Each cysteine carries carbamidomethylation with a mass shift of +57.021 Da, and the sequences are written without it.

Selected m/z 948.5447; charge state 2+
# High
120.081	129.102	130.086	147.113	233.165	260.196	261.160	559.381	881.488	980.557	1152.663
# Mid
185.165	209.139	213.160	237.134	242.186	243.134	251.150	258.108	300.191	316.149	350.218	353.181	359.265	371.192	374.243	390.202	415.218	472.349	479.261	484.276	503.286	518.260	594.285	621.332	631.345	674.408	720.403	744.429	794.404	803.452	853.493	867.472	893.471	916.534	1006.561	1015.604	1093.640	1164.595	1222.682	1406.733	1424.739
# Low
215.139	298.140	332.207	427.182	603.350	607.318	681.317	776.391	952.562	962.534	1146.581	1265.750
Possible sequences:
- LFLEQIHVLEN[Deamidated]SLVLK (high, 99%)
Chemical formula: C89H146N20O25
Calculated mass: 1895.0768 Da
Error: -1.0 ppm
Intensity explained: 88%
Assignments:
mz,ion
120.081,imm(F)
129.102,y(1)-H2O
130.086,y(1)-NH3
147.113,y(1)
185.165,int(VL-CO)
209.139,int(HV-CO)
213.160,int(VL)
215.139,int(LE-CO)
233.165,a(2)
237.134,int(HV)
242.186,y(2)-H2O
243.134,int(LE)
251.150,int(IH)
258.108,int(EQ)
260.196,y(2)
261.160,b(2)
298.140,int(N[Deamidated]SL-H2O)
300.191,int(SLV)
316.149,int(N[Deamidated]SL)
350.218,int(IHV)
353.181,int(LEQ-H2O)
359.265,y(3)
371.192,int(LEQ)
374.243,b(3)
390.202,int(FLE)
415.218,int(N[Deamidated]SLV)
472.349,y(4)
479.261,int(HVLE)
484.276,int(LEQI)
503.286,b(4)
518.260,int(FLEQ)
559.381,y(5)
603.350,a(5)
631.345,b(5)
674.408,y(6)
744.429,b(6)
803.452,y(7)
853.493,a(7)
881.488,b(7)
916.534,y(8)
952.562,a(8)
980.557,b(8)
1015.604,y(9)
1093.640,b(9)
1152.663,y(10)
1222.682,b(10)
1265.750,y(11)
1406.733,b(12)-H2O
1424.739,b(12)

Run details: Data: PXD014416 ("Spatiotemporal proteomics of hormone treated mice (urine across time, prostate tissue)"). This sample is of Mus musculus origin. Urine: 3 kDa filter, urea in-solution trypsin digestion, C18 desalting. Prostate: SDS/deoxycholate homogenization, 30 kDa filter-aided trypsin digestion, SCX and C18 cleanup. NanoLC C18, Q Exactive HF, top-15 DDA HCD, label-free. Sample conditions: material: urine; treatment: untreated (before hormone pellet); time: 0 weeks. Proteolytic enzyme: trypsin. How were the ions fragmented? By HCD.